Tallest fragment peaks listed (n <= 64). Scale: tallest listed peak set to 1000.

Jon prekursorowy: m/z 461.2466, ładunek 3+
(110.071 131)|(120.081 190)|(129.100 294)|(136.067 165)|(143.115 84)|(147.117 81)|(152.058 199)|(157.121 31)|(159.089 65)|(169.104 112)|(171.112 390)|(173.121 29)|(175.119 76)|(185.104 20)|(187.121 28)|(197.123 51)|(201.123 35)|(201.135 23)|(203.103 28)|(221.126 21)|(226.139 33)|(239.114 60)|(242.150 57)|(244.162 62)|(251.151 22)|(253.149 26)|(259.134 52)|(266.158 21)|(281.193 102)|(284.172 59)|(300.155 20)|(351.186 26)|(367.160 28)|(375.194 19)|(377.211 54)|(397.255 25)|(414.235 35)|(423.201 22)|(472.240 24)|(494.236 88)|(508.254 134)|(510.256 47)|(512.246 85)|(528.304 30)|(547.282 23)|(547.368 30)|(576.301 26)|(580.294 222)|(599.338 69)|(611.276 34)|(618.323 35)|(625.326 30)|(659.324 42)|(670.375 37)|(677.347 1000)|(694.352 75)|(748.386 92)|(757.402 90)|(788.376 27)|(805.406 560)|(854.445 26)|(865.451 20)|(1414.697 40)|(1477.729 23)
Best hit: THTTAISAAMLHK (prob. 99%)
Elemental formula: C59H100N18O18S; Mass error: -0.3 ppm; Explained intensity: 15%; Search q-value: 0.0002
Ion assignments:
mz,ion
110.071,Imm-H
757.402,y7
494.236,b5-H2O
512.246,b5
694.352,b7-H2O
599.338,y5
239.114,b2
284.172,y2
670.375,y6
618.323,b12²⁺
625.326,b6
528.304,y4
854.445,b9
397.255,y3
423.201,b4-H2O

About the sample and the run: For digestion, trypsin was used.